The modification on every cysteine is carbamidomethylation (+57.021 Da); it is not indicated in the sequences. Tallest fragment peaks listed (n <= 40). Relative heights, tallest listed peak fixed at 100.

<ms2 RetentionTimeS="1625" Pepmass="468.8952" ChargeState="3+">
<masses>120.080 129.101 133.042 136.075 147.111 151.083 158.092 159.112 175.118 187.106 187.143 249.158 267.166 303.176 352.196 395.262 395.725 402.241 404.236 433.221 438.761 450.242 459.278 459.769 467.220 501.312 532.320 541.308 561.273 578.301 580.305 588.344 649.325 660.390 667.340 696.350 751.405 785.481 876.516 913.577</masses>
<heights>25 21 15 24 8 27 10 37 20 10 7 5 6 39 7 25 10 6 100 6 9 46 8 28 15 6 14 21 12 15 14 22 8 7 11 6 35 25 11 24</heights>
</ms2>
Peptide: TIHDLSCQFGAR
Probability correct: 0.99
Mods: only the fixed ones
Formula: C59H93N19O19S
Monoisotopic mass: 1403.6616 Da
Precursor mass error: +1.6 ppm
Matched intensity: 34%
Bond coverage: 8 of 11
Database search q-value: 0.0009
From protein: Egalitarian protein homolog (egal-1, Q17902)
Residues: 24-35
Protein's organism: Caenorhabditis elegans
Order not fixed by the main ion series: T1-H3, G10-A11
Peak assignments: 175.118 (y1), 303.176 (y3), 450.242 (y4), 578.301 (y5), 352.196 (b3), 467.220 (b4), 580.305 (b5), 667.340 (b6), 158.092 (y1-NH3), 433.221 (y4-NH3), 561.273 (y5-NH3), 649.325 (b6-H2O), 187.143 (a2), 120.080 (imm F), 133.042 (imm C(cam))

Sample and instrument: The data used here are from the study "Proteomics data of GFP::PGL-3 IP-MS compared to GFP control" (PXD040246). Sample: Caenorhabditis elegans. Sample details: material: embryos; treatment: heat stress (26 °C); extract: GFP-Trap immunoprecipitation. enzyme=trypsin. Instrument = Orbitrap Exploris 480; fragmentation = HCD.